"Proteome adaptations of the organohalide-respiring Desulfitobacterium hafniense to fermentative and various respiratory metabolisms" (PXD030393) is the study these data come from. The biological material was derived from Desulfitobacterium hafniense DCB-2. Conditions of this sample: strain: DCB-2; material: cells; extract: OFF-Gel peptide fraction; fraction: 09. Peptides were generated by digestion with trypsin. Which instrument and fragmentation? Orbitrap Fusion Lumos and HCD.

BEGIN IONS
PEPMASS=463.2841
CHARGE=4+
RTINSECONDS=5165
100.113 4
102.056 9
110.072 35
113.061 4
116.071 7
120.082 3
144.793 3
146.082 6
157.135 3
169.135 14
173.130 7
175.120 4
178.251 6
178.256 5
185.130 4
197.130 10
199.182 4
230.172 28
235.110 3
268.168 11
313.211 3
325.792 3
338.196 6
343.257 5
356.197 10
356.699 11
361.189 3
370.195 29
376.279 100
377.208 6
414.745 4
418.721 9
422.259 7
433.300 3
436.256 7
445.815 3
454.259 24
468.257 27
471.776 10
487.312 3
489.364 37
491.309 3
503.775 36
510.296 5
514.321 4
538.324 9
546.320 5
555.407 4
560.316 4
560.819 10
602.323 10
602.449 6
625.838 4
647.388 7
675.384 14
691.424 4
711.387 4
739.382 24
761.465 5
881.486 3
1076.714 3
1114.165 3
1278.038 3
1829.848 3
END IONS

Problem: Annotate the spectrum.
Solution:
- 102.056: imm E
- 110.072: imm H
- 157.135: int AL-CO
- 169.135: int PV-CO
- 185.130: int AL
- 197.130: int PV
- 230.172: intact tag
- 268.168: int PVA
- 361.189: b4-H2O++
- 370.195: b4++
- 376.279: y1+
- 377.208: b1+
- 418.721: b5++
- 468.257: b6++
- 489.364: y2+
- 503.775: b7++
- 510.296: int PVALE
- 538.324: b3-CH4SO+
- 560.316: b8++
- 602.323: b3+
- 602.449: y3+
- 675.384: b4-CH4SO+
- 711.387: a4+
- 739.382: b4+

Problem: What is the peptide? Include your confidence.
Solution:
#1 [TMT6plex]-M[Oxidation]PQHPVALELIK[TMT6plex]	99%